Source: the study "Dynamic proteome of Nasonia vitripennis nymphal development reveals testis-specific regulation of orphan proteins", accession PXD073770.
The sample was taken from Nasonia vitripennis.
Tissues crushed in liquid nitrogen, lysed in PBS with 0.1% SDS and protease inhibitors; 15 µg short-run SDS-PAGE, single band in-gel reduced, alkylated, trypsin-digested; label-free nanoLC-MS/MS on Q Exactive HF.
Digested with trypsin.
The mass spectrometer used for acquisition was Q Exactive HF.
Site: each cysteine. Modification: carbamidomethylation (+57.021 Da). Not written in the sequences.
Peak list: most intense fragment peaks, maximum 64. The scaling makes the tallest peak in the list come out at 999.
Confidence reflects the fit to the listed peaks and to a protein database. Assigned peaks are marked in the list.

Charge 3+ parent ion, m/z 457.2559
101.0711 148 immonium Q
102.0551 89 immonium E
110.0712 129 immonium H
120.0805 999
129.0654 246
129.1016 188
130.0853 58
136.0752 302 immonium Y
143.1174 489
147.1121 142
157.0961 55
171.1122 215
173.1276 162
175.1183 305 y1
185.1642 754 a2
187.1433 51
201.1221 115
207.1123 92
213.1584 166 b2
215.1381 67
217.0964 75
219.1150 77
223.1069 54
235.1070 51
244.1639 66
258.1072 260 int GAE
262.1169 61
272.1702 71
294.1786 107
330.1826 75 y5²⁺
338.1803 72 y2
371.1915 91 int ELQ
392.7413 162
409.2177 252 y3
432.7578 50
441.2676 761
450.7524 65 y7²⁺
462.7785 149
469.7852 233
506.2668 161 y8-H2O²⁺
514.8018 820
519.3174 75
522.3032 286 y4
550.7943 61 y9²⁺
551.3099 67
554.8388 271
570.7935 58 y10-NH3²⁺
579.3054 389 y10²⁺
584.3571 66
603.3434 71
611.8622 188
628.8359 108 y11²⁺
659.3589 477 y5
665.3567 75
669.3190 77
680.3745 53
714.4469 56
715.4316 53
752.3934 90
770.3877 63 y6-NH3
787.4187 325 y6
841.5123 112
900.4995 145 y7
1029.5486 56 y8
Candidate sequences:
  IVGAELQHIAYR (confident)
Molecular formula: C62H100N18O17
Monoisotopic mass: 1368.7514 Da
Precursor error: -4.0 ppm
Intensity explained: 41%
Neutral mass: 1368.746 Da
Order taken from the database: none